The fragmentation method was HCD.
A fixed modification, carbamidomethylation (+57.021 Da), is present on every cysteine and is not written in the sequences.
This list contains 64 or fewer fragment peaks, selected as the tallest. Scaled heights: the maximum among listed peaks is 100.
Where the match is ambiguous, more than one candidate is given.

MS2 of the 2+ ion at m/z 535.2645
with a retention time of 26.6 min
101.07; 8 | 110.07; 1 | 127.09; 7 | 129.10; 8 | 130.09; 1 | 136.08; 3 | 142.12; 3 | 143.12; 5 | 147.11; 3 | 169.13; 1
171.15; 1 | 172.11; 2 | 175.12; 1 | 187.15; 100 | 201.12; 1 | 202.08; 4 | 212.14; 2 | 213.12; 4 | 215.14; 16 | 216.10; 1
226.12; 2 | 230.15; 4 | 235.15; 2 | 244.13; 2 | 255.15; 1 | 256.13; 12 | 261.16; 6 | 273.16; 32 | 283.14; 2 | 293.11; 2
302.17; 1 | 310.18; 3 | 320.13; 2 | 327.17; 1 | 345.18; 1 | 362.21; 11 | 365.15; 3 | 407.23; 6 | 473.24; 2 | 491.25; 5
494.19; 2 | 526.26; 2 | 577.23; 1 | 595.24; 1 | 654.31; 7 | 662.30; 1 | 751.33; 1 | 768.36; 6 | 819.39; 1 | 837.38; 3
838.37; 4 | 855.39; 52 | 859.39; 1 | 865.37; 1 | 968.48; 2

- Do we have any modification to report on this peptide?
  Yes, namely deamidation on Q6.

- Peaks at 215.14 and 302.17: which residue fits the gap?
  Between the peaks lies a gap of 87.03, matching serine (S), for which the residue mass is 87.03.

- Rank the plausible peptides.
  TLSNYQ[Deamidated]TNK
Confidence: high
Next best: none

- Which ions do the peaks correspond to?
  a2 at 187.15 | y7 at 855.39 | b2 at 215.14 | y3 at 362.21 | y1-18 at 129.10 | y5 at 654.31 | y6 at 768.36 | y2 at 261.16 | y4 at 491.25 | SN internal at 202.08 | y7-17 at 838.37 | Y immonium at 136.08 | y1 at 147.11 | y7-18 at 837.38 | SNY internal at 365.15 | YQ[Deamidated] internal at 293.11 | y4-18 at 473.24 | SNYQ[Deamidated] internal at 494.19 | precursor-18^2 at 526.26 | y8 at 968.48 | y2-17 at 244.13 | y1-17 at 130.09 | LS internal at 201.12 | b3 at 302.17 | y3-17 at 345.18 | y6-17 at 751.33 | TN internal at 216.10

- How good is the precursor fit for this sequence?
  The error is +5.3 ppm relative to the theoretical m/z of 535.2617.

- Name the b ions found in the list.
  b2 and b3.

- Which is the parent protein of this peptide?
  Cystatin-B (CSTB, P04080), residues 81 to 89.

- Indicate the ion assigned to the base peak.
  The peak at m/z 187.15 belongs to a2, i.e. the first 2 residues (TL), charge 1+, minus CO.